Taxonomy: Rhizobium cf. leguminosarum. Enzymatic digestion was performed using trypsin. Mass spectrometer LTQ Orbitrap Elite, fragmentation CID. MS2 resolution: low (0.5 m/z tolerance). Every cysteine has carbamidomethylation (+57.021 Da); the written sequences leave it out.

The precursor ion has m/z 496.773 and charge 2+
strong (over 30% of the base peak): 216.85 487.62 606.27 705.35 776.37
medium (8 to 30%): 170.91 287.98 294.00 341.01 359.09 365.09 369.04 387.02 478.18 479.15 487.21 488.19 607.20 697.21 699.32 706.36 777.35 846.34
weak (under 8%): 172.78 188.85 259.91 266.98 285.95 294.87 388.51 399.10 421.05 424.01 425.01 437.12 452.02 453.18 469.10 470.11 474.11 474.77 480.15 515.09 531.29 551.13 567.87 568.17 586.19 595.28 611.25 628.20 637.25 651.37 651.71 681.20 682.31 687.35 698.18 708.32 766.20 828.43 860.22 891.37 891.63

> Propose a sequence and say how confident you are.
TDAVQLAFK
Estimated confidence: very strong

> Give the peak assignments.
y7 (776.37), y5 (606.27), p-H2O^2 (487.62), b2 (216.85), y6 (705.35), b4 (387.02), y2 (294.00), b3 (287.98), y7 13C (777.35), y4 (478.18), b7 (699.32), y3 (365.09), y5 13C (607.20), b8 (846.34), b4-H2O (369.04), y6 13C (706.36), a4 (359.09), b7-H2O (681.20), b6 (628.20), b5 (515.09), y8 (891.37), y6-H2O (687.35), b6-NH3 (611.25)

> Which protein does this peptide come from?
FAD-linked oxidase (A4A59_13510, A0A154IN40, Rhizobium leguminosarum), residues 419 to 427; it is shared, with other genes numbering 16.

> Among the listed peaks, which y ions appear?
y2, y3, y4, y5, y6, y7 and y8.

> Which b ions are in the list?
b2, b3, b4, b5, b6, b7 and b8.

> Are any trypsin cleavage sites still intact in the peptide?
It has none.